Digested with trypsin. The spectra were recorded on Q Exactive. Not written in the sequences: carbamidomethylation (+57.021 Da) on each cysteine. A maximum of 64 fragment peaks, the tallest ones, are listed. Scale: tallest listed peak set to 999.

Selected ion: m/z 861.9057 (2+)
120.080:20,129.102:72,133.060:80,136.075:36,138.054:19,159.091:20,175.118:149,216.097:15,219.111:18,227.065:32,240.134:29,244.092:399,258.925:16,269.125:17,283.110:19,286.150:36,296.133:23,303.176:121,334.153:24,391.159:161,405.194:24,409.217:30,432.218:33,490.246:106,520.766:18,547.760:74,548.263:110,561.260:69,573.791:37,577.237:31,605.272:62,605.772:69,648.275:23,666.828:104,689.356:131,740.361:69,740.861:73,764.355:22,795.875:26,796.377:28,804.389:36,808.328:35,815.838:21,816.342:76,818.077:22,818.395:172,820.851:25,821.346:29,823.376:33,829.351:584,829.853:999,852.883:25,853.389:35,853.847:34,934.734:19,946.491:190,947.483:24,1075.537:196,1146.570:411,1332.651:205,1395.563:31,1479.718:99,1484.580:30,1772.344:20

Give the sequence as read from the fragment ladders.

The precursor at m/z 861.9057 with charge 2+ has a neutral mass of 1721.797 Da.

With water plus a proton (19.018) as the starting point, the y ladder from the C-terminus reads:
y1 175.118: +156.100 = R
y2 303.176: +128.058 = Q
y3 432.218: +129.042 = E
y4 561.260: +129.042 = E
y5 689.356: +128.096 = K
y6 818.395: +129.039 = E
y7 946.491: +128.096 = K
y8 1075.537: +129.046 = E
y9 1146.570: +71.033 = A
y10 1332.651: +186.081 = W
y11 1479.718: +147.067 = F
The gap from the last y ion to the whole peptide (MH+) is 243.09, which corresponds to a gap consistent with D + Q, or E + N, or G + W

b ions in order from the N-terminus, measured from a proton (1.007):
b2 244.092: +243.085 = a gap consistent with D + Q, or E + N, or G + W
b3 391.159: +147.067 = F
b4 577.237: +186.078 = W
b5 648.275: +71.038 = A

What the steps support is {243.085}FWAEKEKEEQR; they leave the rest open.

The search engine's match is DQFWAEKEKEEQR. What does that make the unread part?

243.085 = DQ (calculated 243.086)
The whole peptide comes to 1721.801 Da, against 1721.797 measured.

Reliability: confident, 99%
Ion assignments: 120.080 -> immonium F | 159.091 -> immonium W | 175.118 -> y1 | 216.097 -> a2 | 227.065 -> b2-17 | 244.092 -> b2 | 286.150 -> y2-17 | 303.176 -> y2 | 334.153 -> internal-FW | 391.159 -> b3 | 405.194 -> internal-FWA | 432.218 -> y3 | 561.260 -> y4 | 573.791 -> y9^2 | 577.237 -> b4 | 648.275 -> b5 | 666.828 -> y10^2 | 689.356 -> y5 | 740.361 -> y11^2 | 740.861 -> y11^2 isotope | 795.875 -> y12-17^2 | 796.377 -> y12-17^2 isotope | 804.389 -> y12^2 | 818.395 -> y6 | 853.389 -> precursor-17^2 | 946.491 -> y7 | 1075.537 -> y8 | 1146.570 -> y9 | 1332.651 -> y10 | 1479.718 -> y11